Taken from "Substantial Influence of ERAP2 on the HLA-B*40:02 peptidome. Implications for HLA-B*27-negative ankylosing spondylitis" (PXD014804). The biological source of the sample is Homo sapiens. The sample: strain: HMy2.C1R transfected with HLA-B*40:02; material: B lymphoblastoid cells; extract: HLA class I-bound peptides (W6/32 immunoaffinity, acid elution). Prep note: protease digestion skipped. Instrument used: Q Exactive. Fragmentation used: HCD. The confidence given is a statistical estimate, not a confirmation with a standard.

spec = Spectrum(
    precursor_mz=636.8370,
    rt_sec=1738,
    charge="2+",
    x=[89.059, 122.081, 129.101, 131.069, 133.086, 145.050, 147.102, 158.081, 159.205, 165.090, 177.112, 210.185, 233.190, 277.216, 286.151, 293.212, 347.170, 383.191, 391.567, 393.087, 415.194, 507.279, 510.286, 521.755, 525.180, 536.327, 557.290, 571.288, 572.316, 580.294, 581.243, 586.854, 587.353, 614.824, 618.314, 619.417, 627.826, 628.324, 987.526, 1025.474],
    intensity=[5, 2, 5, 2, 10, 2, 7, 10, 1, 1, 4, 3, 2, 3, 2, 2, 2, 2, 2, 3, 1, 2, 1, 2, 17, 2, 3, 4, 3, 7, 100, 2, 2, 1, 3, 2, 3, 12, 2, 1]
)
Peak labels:
987.526 y8
286.151 b2 +RE
415.194 b3 +E
521.755 b8++
1025.474 b8-NH3
627.826 parent-H2O++
628.324 parent-NH3++
Peptide: REERNQTQVL
Estimated probability: 90%
PTMs: none
Formula: C51H89N19O19
Monoisotopic mass: 1271.6582 Da
Mass error: +1.0 ppm
Explained intensity: 10%
Cleavages seen: 3 of 9
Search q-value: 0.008
Source protein: FAS-associated factor 2 (FAF2, Q96CS3)
Organism: Homo sapiens